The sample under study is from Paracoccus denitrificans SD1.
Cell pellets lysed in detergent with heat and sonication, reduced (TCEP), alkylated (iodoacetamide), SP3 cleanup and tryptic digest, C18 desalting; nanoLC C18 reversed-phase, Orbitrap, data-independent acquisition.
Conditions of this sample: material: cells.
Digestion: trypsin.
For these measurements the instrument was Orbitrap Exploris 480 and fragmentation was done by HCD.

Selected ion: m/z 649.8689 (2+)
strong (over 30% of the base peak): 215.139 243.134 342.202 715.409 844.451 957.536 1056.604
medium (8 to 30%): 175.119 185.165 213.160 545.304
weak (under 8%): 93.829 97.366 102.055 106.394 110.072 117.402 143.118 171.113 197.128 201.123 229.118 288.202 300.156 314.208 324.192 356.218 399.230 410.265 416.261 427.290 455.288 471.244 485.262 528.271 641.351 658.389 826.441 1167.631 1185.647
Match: LEVLEGLEQLR
Confidence: confident
Calculated monoisotopic mass: 1297.7242 Da
Error: -0.7 ppm
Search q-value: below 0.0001
Protein: 3-deoxy-manno-octulosonate cytidylyltransferase (Pden_2299, A1B4E6)
Protein positions: 214-224
Identified fragments: [(175.12, "y1+"), (288.20, "y2+"), (416.26, "y3+"), (545.30, "y4+"), (658.39, "y5+"), (715.41, "y6+"), (844.45, "y7+"), (957.54, "y8+"), (1056.60, "y9+"), (1185.65, "y10+"), (243.13, "b2+"), (342.20, "b3+"), (455.29, "b4+"), (641.35, "b6+"), (399.23, "y3-NH3+"), (826.44, "y7-H2O+"), (1167.63, "y10-H2O+"), (324.19, "b3-H2O+"), (215.14, "a2+"), (314.21, "a3+"), (427.29, "a4+"), (143.12, "int. GL-CO"), (171.11, "int. GL"), (185.17, "int. VL-CO"), (201.12, "int. EV-CO"), (213.16, "int. VL"), (229.12, "int. EV"), (300.16, "int. LEG"), (471.24, "int. EVLE"), (102.06, "imm(E)")]